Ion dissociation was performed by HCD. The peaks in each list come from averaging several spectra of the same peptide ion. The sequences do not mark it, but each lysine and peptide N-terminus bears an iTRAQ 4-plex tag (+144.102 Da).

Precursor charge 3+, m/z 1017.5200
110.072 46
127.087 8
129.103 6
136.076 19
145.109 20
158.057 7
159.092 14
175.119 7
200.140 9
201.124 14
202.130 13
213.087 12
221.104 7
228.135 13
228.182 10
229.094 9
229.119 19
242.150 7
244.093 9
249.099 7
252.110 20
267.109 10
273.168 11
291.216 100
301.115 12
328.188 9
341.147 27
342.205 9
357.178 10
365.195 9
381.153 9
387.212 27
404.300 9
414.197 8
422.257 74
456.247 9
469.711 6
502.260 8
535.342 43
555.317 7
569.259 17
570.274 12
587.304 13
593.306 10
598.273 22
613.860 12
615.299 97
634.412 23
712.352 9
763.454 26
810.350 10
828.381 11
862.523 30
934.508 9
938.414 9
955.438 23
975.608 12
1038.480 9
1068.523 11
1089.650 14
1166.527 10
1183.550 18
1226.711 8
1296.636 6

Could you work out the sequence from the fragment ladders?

Taking the precursor at m/z 1017.5200 with its charge of 3+, we get a neutral mass of 3049.538 Da.

y ladder, read from the C-terminal end, beginning with water plus a proton (19.018):
y1 291.216: +272.198 = K(+144.10)
y2 422.257: +131.041 = M
y3 535.342: +113.085 = L/I
y4 634.412: +99.070 = V
y5 763.454: +129.042 = E
y6 862.523: +99.069 = V
y7 975.608: +113.085 = L/I
y8 1089.650: +114.042 = N
y9 1226.711: +137.061 = H
Going from the last y ion to the whole peptide (MH+): 1823.83 = a gap that this step does not resolve

The b ions, taken from the N-terminus, build up from a proton (1.007):
b1 202.130: +201.123 = G with the terminal +144.10
b2 273.168: +71.038 = A
b3 387.212: +114.044 = N
b5 615.299: +228.087 = possibly M + P, or N + N
b6 712.352: +97.053 = P
b8 955.438: +243.086 = possibly D + Q, or E + N, or G + W
b9 1068.523: +113.085 = L/I
b10 1183.550: +115.027 = D
b11 1296.636: +113.086 = L/I

Across the two ladders, b 1296.636 to the complement of y 1226.711: 528.21 = a gap that this step does not resolve

So far the sequence reads GAN<228.087>P<243.086>LDL<528.21>HNLVEVLMK, with masses in place of the unread parts. I and L are not distinguished.

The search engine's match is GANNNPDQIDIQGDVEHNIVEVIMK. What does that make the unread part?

Gap 228.087 -> NN (228.086)
Gap 243.086 -> DQ (243.086)
Gap 528.21 -> QGDVE (528.218)
Whole peptide: calculated 3049.538 Da, measured 3049.538.

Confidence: almost certain, 99%
Annotation:
110.072  Imm-H
145.109  intact tag
200.140  internal-NI-CO
201.124  internal-ID-CO
202.130  b1
213.087  internal-PD
228.135  internal-NI
229.094  internal-NN
229.119  internal-ID
242.150  internal-QI
244.093  internal-DQ
249.099  internal-EH-H2O
252.110  internal-HN
267.109  internal-EH
273.168  b2
291.216  y1
301.115  internal-QGD
328.188  internal-VEV
341.147  internal-PDQ
342.205  internal-IDI
357.178  internal-DQI
365.195  internal-HNI
381.153  internal-EHN
387.212  b3
414.197  internal-DIQG
422.257  y2
456.247  internal-NIVE
535.342  y3
569.259  internal-PDQID
587.304  a5
598.273  b5-NH3
613.860  y9++
615.299  b5
634.412  y4
712.352  b6
763.454  y5
810.350  b7-NH3
862.523  y6
934.508  y15++
938.414  b8-NH3
955.438  b8
975.608  y7
1038.480  b18++
1068.523  b9
1089.650  y8
1166.527  b10-NH3
1183.550  b10
1226.711  y9
1296.636  b11